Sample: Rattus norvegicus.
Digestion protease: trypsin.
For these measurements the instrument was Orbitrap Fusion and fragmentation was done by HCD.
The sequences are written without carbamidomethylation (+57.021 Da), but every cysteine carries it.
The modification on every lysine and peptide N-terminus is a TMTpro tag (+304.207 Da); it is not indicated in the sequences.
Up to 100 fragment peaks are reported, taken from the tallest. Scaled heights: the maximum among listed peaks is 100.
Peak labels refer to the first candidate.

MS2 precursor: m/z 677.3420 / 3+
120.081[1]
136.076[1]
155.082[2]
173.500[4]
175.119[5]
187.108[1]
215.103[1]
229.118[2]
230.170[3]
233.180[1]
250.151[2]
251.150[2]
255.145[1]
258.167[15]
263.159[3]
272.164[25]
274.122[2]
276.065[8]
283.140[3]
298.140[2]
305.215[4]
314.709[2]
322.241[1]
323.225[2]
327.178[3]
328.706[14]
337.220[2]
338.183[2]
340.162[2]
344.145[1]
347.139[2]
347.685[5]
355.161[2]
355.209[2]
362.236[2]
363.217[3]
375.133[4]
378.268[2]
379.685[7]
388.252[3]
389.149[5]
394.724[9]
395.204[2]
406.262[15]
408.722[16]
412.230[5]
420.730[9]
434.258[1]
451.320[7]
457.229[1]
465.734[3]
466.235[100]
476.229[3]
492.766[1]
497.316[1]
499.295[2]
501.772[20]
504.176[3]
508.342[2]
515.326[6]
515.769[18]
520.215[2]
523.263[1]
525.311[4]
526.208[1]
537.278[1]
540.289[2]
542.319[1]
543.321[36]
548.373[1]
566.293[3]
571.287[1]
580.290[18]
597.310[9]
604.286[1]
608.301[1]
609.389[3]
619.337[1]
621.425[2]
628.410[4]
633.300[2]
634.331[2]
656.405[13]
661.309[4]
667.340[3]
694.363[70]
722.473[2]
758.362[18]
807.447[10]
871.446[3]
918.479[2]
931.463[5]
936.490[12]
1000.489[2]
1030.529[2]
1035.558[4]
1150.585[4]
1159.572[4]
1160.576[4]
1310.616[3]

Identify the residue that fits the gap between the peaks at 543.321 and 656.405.
The gap amounts to 113.084; the matching residue is leucine or isoleucine (L/I) at residue mass 113.084.

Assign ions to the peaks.
mz,ion
175.119,y1
476.229,y4
604.286,y5
661.309,y6
758.362,y7
379.685,y7^2
871.446,y8
1000.489,y9
406.262,b1
543.321,b2
272.164,b2^2
656.405,b3
328.706,b3^2
408.722,b4^2
931.463,b5
466.235,b5^2
1030.529,b6
515.769,b6^2
1159.572,b7
580.290,b7^2
355.209,y3-64
412.230,y4-64
540.289,y5-64
597.310,y6-64
694.363,y7-64
347.685,y7-64^2
807.447,y8-64
936.490,y9-64
1035.558,y10-64
1150.585,y11-64
1310.616,y12-64
525.311,b2-18
263.159,b2-18^2
457.229,b5-18^2
571.287,b7-18^2
378.268,a1
515.326,a2
628.410,a3
155.082,int(PG)
187.108,int(DV-28)
215.103,int(DV)
229.118,int(VE)
251.150,int(HL)
274.122,int(LC)
276.065,int(CD)
283.140,int(PGQ)
340.162,int(PGQG)
344.145,int(DVE)
375.133,int(CDV)
389.149,int(LCD)
504.176,int(CDVE)
526.208,int(HLCD)
305.215,intact tag
1160.576,b7+i

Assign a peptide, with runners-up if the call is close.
{"THLCDVEIPGQGPM(ox)R": "99%"}

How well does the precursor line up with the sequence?
Using the theoretical m/z of 677.3421, one obtains an error of -0.2 ppm.

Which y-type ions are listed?
y1, y4, y5, y6, y7, y8 and y9.

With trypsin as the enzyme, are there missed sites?
The peptide contains none.